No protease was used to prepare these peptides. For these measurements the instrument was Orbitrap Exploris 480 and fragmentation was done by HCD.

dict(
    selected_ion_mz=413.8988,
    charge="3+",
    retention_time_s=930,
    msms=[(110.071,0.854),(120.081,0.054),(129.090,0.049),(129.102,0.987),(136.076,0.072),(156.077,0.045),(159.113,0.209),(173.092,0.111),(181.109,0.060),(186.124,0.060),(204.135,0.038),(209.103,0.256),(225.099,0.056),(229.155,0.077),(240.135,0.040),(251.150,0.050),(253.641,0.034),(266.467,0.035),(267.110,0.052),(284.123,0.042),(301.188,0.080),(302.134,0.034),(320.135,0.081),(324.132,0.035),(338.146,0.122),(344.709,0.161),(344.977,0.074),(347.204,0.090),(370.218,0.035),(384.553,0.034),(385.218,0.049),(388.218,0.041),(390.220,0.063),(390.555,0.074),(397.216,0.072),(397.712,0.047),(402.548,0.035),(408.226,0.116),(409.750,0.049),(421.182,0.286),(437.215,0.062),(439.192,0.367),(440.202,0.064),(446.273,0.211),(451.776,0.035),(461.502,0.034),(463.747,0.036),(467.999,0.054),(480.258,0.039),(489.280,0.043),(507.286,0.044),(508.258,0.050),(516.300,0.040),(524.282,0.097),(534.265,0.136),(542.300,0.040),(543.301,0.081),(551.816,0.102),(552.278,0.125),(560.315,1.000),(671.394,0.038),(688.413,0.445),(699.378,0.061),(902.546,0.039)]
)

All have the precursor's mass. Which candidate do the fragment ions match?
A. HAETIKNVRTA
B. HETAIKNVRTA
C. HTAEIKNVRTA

HAETIKNVRTA, choice A.

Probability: 99%
Peak assignments: 110.071 = imm. H, 173.092 = y2-18, 181.109 = a2, 209.103 = b2, 284.123 = internal AET-18, 302.134 = internal AET, 320.135 = b3-18, 338.146 = b3, 344.709 = y6^2, 347.204 = y3, 370.218 = internal NVR, 397.712 = b7^2, 408.226 = precursor-17^3, 421.182 = b4-18, 439.192 = b4, 446.273 = y4, 451.776 = y8^2, 507.286 = y9-18^2, 516.300 = y9^2, 524.282 = a5, 534.265 = b5-18, 542.300 = y5-18, 543.301 = y10-17^2, 551.816 = y10^2, 552.278 = b5, 560.315 = y5, 688.413 = y6, 902.546 = y8